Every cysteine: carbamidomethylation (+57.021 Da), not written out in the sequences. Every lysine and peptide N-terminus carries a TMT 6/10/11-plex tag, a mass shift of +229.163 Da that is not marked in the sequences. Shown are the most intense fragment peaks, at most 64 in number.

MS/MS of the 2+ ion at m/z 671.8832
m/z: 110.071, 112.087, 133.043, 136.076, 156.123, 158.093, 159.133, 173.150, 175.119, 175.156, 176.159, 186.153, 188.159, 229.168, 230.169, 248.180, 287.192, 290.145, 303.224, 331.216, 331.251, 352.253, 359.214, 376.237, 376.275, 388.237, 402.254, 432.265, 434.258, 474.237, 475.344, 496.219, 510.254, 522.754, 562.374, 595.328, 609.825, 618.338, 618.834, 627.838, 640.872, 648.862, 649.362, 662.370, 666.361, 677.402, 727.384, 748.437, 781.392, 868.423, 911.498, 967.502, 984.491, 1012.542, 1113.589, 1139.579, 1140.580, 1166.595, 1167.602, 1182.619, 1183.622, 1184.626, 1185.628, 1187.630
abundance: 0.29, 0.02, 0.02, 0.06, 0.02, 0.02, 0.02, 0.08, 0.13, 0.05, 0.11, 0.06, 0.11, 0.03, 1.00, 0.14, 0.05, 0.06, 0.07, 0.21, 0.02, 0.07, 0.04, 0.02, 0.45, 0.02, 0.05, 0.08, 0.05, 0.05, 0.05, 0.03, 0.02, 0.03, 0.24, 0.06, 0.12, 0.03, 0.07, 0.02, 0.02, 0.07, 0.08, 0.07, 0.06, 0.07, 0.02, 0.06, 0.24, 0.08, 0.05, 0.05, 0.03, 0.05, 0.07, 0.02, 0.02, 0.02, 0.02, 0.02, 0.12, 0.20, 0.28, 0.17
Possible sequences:
1. TTYADSVK - 0.99
Modifications: only the fixed ones
Elemental formula: C54[13C]8H101N11[15N]2O19
Calculated mass: 1341.7546 Da
Error: -2.0 ppm
Explained intensity: 48%
Bonds covered: 7 of 7
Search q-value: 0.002
Neutral mass: 1341.752 Da
Order taken from the database: none
Ion assignments: tag ion 230.169, y(1) 376.275, b(5) 781.392, y(3) 562.374, b(1) 331.216, b(2) 432.265, b(6) 868.423, a(1) 303.224, y(4) 677.402, b(4) 666.361, y(5) 748.437, b(3) 595.328, immonium Y 136.076, b(7) 967.502, y(7) 1012.542, y(2) 475.344, y(6) 911.498

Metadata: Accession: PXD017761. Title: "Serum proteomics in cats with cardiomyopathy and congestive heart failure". The sample was taken from Felis catus. The study looks for serum protein biomarkers of feline primary cardiomyopathy with congestive heart failure. Serum from cats with cardiomyopathy and congestive heart failure, cats with asymptomatic cardiomyopathy and healthy cats was compared by TMT-based quantitative proteomics. Each run is a TMT sixplex pool of five samples plus a pooled internal standard. The sample: material: serum. Digestion was done with trypsin. Source instrument: Q Exactive.